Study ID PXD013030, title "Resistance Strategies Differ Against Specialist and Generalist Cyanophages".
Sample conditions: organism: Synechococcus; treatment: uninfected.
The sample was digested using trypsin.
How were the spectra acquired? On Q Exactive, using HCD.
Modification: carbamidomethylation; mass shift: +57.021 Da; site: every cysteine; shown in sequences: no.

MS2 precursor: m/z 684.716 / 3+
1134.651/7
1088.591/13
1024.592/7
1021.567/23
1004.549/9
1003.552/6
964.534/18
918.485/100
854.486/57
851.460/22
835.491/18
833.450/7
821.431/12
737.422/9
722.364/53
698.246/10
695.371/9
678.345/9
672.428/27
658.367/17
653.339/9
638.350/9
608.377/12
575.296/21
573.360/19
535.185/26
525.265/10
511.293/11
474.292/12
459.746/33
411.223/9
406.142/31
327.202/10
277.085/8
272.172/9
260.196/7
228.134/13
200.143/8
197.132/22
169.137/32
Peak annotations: 272.17 is y2 +PR | 575.30 is y5 +GVM(+15.99) | 722.36 is y6 +F | 821.43 is y7 +V | 411.22 is y7++ | 918.49 is y8 +P | 459.75 is y8++ | 1088.59 is y10 +GL | 658.37 is y12++ +NL | 228.13 is b2 +QV | 327.20 is b3 +V | 608.38 is b6 +PAL | 737.42 is b7 +E | 851.46 is b8 +N | 1021.57 is b10 +LG | 1134.65 is b11 +L | 854.49 is y8-CH4SO | 1024.59 is y10-CH4SO | 833.45 is b8-H2O | 1003.55 is b10-H2O | 1004.55 is b10-NH3 | 525.27 is internal PALEN | 638.35 is internal PALENL
Suggested sequence: QVVPALENLGLPVFGVM(+15.99)PR
Probability: 0.99
Modified residues: oxidation on M17 | Elemental formula: C94H154N24O25S | Bonds covered: 12 of 18